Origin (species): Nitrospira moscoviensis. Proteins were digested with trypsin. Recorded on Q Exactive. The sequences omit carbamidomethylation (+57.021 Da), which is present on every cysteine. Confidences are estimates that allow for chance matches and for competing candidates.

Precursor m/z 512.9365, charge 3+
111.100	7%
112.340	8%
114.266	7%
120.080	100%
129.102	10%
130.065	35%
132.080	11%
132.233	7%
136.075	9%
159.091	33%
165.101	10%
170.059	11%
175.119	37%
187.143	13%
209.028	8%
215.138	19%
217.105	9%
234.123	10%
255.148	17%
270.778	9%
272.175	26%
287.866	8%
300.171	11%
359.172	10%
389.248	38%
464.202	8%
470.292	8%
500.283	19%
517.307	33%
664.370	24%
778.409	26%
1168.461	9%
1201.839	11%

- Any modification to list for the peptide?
  The answer is no.

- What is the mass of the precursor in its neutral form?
  By the relation M = (m/z − 1.00728) × 3, M is 1535.788 Da.

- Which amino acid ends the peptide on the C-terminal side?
  Arginine, written R.

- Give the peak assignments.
  175.119: y(1) +R
389.248: y(3) +TI
517.307: y(4) +Q
664.370: y(5) +F
778.409: y(6) +N
300.171: b(2) +WL
500.283: y(4)-NH3
272.175: a(2)
187.143: int(LT-CO)
215.138: int(LT)
359.172: int(LGGM)
120.080: F immonium
159.091: W immonium

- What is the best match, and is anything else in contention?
  WLGGMLTNFQTIR [high, 99%]

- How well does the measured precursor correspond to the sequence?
  Error in ppm: -2.7 (calculated m/z 512.9379).